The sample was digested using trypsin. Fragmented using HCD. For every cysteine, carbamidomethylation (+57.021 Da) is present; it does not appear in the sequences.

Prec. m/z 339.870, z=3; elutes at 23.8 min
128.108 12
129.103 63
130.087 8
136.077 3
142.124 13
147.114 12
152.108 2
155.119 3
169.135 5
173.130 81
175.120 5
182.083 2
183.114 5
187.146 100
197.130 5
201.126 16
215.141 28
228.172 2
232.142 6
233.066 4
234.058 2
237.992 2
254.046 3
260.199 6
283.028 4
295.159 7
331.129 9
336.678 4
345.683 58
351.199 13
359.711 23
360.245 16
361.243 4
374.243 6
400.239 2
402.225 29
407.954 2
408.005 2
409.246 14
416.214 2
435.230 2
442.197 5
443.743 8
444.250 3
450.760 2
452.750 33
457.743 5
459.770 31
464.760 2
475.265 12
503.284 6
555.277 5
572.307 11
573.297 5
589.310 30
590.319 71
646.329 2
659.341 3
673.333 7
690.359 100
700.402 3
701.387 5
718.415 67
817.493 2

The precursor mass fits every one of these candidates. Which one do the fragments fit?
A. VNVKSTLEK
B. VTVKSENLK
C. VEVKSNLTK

VTVKSENLK (B).

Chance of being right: 90%
Ions assigned: 147.11 [y1]; 260.20 [y2]; 374.24 [y3]; 503.28 [y4]; 590.32 [y5]; 718.42 [y6]; 359.71 [y6 2+]; 409.25 [y7 2+]; 459.77 [y8 2+]; 201.13 [b2]; 129.10 [y1-H2O]; 130.09 [y1-NH3]; 572.31 [y5-H2O]; 573.30 [y5-NH3]; 700.40 [y6-H2O]; 701.39 [y6-NH3]; 351.20 [y6-NH3 2+]; 400.24 [y7-H2O 2+]; 450.76 [y8-H2O 2+]; 183.11 [b2-H2O]; 173.13 [a2]; 331.13 [internal-SEN]; 444.25 [internal-VKSE]